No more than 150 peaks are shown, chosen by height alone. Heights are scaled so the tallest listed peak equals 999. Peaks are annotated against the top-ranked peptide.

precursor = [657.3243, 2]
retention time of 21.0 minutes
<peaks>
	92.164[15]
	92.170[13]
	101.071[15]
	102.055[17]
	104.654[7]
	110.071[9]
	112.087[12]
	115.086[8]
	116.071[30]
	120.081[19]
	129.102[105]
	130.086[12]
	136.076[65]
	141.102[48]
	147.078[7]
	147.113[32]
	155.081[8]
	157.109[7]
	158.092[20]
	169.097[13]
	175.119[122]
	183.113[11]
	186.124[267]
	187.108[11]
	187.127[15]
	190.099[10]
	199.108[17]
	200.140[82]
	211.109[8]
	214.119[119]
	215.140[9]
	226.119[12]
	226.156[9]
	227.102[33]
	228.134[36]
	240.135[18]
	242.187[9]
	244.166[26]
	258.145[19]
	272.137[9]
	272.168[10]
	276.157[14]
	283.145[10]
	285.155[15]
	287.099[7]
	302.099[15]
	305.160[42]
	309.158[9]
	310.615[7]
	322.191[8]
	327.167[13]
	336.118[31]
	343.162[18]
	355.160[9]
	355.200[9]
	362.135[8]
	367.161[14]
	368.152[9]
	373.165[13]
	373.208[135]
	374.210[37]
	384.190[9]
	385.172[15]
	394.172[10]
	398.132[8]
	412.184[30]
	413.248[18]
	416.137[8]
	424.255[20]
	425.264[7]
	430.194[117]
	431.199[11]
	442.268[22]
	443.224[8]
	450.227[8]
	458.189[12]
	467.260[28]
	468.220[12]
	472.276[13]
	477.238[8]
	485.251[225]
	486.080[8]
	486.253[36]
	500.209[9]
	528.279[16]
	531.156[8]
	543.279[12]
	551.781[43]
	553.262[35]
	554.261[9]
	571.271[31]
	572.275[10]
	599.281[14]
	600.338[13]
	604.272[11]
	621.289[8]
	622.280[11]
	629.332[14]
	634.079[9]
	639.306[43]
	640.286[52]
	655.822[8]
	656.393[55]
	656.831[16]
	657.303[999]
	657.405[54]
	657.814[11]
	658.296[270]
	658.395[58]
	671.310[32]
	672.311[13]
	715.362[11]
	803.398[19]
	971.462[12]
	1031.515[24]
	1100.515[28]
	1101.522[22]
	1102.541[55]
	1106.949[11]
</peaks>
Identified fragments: {"147.113": "y1", "276.157": "y2", "373.208": "y3", "472.276": "y4", "600.338": "y6", "715.362": "y7", "1100.515": "y10", "214.119": "b2", "343.162": "b3", "599.281": "b5", "129.102": "y1-H2O", "130.086": "y1-NH3", "258.145": "y2-H2O", "355.200": "y3-H2O", "477.238": "y9-H2O 2+", "186.124": "a2", "228.134": "internal-GAV", "101.071": "imm. Q", "102.055": "imm. E", "187.127": "a2 M+1", "374.210": "y3 M+1", "1101.522": "y10 M+1"}
Interpretation: [Carbamidomethyl]-GVEQQDGAVPEK [more likely than not]
Measured neutral mass: 1312.634 Da

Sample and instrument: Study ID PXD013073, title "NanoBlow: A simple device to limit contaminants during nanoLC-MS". The sample was obtained from Mus musculus. Experimental condition: material: brain tryptic digest; dose: 100 ng peptide injected. Peptides were generated by digestion with trypsin. Fragment spectra were generated by HCD and measured on Q Exactive.